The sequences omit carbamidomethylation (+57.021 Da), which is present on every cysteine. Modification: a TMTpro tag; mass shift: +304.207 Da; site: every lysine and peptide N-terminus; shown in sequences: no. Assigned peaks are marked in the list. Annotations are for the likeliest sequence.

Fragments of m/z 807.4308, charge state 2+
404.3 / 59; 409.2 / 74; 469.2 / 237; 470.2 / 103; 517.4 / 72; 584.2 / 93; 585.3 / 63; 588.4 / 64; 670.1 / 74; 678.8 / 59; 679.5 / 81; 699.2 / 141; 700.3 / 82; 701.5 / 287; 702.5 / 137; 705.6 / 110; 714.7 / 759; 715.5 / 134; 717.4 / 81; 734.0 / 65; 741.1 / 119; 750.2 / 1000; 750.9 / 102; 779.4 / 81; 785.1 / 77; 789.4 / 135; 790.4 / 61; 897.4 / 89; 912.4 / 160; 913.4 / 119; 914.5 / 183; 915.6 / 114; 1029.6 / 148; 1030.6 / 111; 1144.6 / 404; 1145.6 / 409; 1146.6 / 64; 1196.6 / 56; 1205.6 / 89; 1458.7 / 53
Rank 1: no confident match

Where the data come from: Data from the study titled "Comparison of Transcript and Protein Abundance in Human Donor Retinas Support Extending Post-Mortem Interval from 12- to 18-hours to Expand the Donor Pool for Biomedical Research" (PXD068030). Sample organism: Homo sapiens. Conditions of this sample: material: retina (macular punch inferior to fovea); mixed in multiplex: post-mortem interval 12 h and 18 h, 7 donors; fraction: high pH fraction 22% acetonitrile. Digestion of the proteins employed trypsin. Instrument: Orbitrap Eclipse (fragmentation by CID). MS2 resolution: low (0.5 m/z tolerance).